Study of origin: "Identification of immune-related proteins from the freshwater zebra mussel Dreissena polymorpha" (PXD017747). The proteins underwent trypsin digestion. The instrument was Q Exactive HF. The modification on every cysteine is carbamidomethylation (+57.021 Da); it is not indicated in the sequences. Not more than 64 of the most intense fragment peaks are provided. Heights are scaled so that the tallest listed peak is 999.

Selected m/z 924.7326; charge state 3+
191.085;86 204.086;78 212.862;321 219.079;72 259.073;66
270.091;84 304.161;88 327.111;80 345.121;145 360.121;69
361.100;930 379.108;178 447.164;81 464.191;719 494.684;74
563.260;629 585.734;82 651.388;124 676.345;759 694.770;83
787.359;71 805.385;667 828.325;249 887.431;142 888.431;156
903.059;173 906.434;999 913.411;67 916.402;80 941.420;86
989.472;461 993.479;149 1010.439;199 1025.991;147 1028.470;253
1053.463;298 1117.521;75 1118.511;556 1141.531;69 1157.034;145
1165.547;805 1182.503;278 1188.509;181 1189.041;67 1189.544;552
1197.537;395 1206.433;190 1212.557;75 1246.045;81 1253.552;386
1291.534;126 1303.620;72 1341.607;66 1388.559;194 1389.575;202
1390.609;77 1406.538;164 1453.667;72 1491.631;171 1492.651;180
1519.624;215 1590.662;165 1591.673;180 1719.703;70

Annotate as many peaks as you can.
191.085 [a(2)]; 219.079 [b(2)]; 304.161 [y(2)]; 327.111 [internal SCP-H2O]; 345.121 [internal SCP]; 361.100 [b(3)-H2O]; 379.108 [b(3)]; 447.164 [y(3)-NH3]; 464.191 [y(3)]; 563.260 [y(4)]; 676.345 [y(5)]; 694.770 [b(12)-H2O^2]; 805.385 [y(6)]; 888.431 [y(7)-H2O]; 906.434 [y(7)]; 989.472 [y(8)-CH4SO]; 1053.463 [y(8)]; 1118.511 [y(9)-CH4SO]; 1182.503 [y(9)]; 1189.041 [y(20)-NH3^2]; 1189.544 [y(10)-CH4SO]; 1197.537 [y(20)^2]; 1206.433 [b(10)]; 1253.552 [y(10)]; 1388.559 [b(12)-H2O]; 1406.538 [b(12)]; 1453.667 [y(12)]; 1491.631 [a(13)]; 1519.624 [b(13)]; 1590.662 [b(14)]; 1591.673 [b(14) iso1]; 1719.703 [b(15)]

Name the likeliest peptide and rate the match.
MSCPSCPDRDISIAEM[Oxidation]TELVCER [very strong, 99%]

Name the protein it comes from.
Alpha-2-macroglobulin (DPMN_107739, A0A9D4K7I7), residues 1637 to 1659; the same sequence is also encoded elsewhere (other genes: 1).

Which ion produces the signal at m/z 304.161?
At m/z 304.161 the ion is y(2), which denotes the last 2 residues (ER), charge 1+.

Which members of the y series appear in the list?
y2, y3, y4, y5, y6, y7, y8, y9, y10, y12 and y20.

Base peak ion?
That peak, m/z 906.434, is y(7): the last 7 residues (TELVCER), charge 1+.